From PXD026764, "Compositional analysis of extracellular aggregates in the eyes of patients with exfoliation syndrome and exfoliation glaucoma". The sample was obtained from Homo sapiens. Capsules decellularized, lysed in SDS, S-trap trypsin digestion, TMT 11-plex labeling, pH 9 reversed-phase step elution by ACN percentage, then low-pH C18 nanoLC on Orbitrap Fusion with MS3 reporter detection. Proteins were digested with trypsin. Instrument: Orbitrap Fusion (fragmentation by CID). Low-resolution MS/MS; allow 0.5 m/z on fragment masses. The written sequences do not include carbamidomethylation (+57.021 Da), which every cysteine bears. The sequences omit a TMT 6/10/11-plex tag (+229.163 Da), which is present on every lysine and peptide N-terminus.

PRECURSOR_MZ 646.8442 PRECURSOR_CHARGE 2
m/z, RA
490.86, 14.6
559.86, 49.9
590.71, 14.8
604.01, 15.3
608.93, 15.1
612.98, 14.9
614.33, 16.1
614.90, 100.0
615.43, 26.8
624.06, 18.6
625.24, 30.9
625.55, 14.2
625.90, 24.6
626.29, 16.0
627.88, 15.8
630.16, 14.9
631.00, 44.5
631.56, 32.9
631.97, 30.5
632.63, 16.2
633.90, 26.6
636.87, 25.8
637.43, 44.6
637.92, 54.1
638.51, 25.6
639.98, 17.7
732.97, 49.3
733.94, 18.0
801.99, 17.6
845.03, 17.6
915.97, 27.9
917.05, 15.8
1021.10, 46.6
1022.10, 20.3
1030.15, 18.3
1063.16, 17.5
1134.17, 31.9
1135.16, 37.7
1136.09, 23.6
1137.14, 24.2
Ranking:
- FNLESSNPR, 95%
Modified residues: only the fixed ones; Elemental formula: C53[13C]4H90N15[15N]O18; Theoretical neutral mass: 1291.6724 Da; Precursor error: +1.2 ppm; Share of listed intensity explained: 30%; Backbone bonds with an ion: 5 of 8; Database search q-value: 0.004; Organism: Homo sapiens; Observed mass: 1291.674 Da; Peptide ends: one end was not made by the enzyme
Explained peaks: y5 = 559.86 | y7 = 801.99 | y8 = 915.97 | b2 = 490.86 | b3 = 604.01 | b4 = 732.97 | b7 = 1021.10 | prec-H2O++ = 637.92 | b4 M+1 = 733.94 | y8 M+1 = 917.05 | b7 M+1 = 1022.10